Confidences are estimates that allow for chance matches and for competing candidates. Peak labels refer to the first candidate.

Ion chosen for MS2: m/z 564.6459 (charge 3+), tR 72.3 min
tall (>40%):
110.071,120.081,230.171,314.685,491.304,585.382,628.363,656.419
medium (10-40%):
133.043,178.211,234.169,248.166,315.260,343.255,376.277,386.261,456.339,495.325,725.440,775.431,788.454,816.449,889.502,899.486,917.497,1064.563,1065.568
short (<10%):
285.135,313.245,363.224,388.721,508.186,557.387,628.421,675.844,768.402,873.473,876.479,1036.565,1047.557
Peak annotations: 491.304 y2, 628.363 y3, 314.685 y3^2, 775.431 y4, 876.479 y5, 343.255 b1, 456.339 b2, 585.382 b3, 656.419 b4, 816.449 b5, 917.497 b6, 1064.563 b7, 899.486 b6-H2O, 315.260 a1, 557.387 a3, 628.421 a4, 788.454 a5, 889.502 a6, 1036.565 a7, 285.135 internal FH, 495.325 internal HK[+229.1629], 110.071 immonium H, 120.081 immonium F, 133.043 immonium C(cam), 230.171 whole tag, 1065.568 b7+i
Best candidate: [+229.1629]-LLEAC[+57.0215]TFHK[+229.1629]D
Assignment confidence: 99%
Modifications: a TMT 6/10/11-plex tag on the N-terminus, carbamidomethylation on C5 and a TMT 6/10/11-plex tag on K9 | Monoisotopic mass: 1690.9118 Da | Intensity explained: 86% | Species: Felis catus | Measured neutral mass: 1690.916 Da

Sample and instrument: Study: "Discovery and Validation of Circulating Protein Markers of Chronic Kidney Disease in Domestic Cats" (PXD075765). The sample derives from Felis catus. The study sought serum protein biomarkers for early detection of chronic kidney disease in domestic cats. Serum from cats with chronic kidney disease and healthy control cats was profiled by shotgun proteomics in two independent cohorts. Digested with trypsin. The instrument in this experiment was Orbitrap Fusion Lumos.